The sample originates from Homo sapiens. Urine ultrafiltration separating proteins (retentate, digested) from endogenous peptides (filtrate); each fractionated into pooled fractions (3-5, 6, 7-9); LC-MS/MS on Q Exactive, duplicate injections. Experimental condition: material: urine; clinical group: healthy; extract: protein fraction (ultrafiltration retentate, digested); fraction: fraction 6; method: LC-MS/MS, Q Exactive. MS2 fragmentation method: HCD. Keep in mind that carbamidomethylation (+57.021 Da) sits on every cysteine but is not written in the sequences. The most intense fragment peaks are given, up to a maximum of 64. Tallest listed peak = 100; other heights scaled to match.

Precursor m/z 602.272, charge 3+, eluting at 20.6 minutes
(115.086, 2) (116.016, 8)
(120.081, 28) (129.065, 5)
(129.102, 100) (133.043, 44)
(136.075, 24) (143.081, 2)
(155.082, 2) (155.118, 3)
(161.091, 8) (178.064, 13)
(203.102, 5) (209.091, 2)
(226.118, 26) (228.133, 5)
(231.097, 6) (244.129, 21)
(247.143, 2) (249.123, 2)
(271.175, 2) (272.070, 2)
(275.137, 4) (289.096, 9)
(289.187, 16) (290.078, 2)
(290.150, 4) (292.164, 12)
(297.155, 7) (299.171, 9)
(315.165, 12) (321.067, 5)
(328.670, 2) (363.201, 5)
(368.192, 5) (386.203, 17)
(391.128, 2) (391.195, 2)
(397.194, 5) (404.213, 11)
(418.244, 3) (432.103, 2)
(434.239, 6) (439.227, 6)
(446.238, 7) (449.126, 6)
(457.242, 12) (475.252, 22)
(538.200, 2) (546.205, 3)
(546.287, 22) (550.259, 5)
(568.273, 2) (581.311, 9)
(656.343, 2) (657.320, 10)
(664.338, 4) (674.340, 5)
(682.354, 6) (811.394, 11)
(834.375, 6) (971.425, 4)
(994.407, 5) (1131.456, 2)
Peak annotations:
m/z 120.081: imm(F)
m/z 133.043: imm(C(cam))
m/z 136.075: imm(Y)
m/z 143.081: y_2-H2O+
m/z 161.091: y_2+
m/z 203.102: internal-TE-CO
m/z 231.097: internal-TE
m/z 244.129: internal-DK
m/z 249.123: internal-FT
m/z 271.175: y_3-H2O+
m/z 272.070: internal-EC-H2O
m/z 275.137: b_2-NH3+
m/z 289.096: internal-CQ
m/z 289.187: y_3+
m/z 290.078: internal-EC
m/z 290.150: internal-AAF
m/z 292.164: b_2+
m/z 315.165: internal-ADK
m/z 321.067: internal-CC
m/z 328.670: y_7-H2O++
m/z 363.201: b_3+
m/z 386.203: y_4-H2O+
m/z 391.128: internal-TEC
m/z 391.195: internal-AAFT
m/z 397.194: b_7-H2O++
m/z 404.213: y_4+
m/z 418.244: internal-KAAF
m/z 434.239: b_4+
m/z 449.126: internal-CCQ
m/z 457.242: y_5-H2O+
m/z 475.252: y_5+
m/z 546.287: y_6+
m/z 581.311: b_5+
m/z 657.320: y_7-NH3+
m/z 664.338: b_6-H2O+
m/z 674.340: y_7+
m/z 682.354: b_6+
m/z 811.394: b_7+
m/z 834.375: y_8+
m/z 971.425: b_8+
m/z 994.407: y_9+
m/z 1131.456: b_9+
Best candidate: YKAAFTECCQAADKAA, probability 99%
Calculated monoisotopic mass: 1803.7920 Da
Share of listed intensity explained: 64%
Bonds covered: 13 of 15
Source protein: Albumin (ALB, P02768)
Protein positions: 185-200
Neutral mass: 1803.794 Da